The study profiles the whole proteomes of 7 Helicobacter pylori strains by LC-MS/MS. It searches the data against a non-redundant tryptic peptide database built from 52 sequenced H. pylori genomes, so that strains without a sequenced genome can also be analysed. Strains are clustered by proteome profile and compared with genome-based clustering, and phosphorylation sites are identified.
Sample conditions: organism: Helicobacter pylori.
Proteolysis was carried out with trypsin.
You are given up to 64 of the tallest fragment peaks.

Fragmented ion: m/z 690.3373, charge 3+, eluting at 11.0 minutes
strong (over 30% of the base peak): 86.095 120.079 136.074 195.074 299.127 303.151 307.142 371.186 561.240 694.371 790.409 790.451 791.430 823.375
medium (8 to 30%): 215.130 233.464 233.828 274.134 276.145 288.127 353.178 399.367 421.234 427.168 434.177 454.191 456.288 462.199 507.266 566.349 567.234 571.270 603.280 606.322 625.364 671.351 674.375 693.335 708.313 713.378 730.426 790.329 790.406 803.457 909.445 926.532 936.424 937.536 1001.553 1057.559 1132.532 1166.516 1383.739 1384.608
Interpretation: (cam)-MLC(cam)VFDIETIPSVSLC(cam)K - 65%; alternatively M(cam)LC(cam)VFDIETIPSVSLC(cam)K - 5%
The site of the modification is ambiguous.
Assigned peaks, taking the likeliest candidate: 86.095 is imm L/I, 120.079 is imm F, 274.134 is internal SVS, 307.142 is y2, 371.186 is internal PSVS, 434.177 is a3, 507.266 is y4, 561.240 is b4, 606.322 is y5, 693.335 is y6, 708.313 is b5, 790.409 is y7, 936.424 is b7, 1166.516 is b9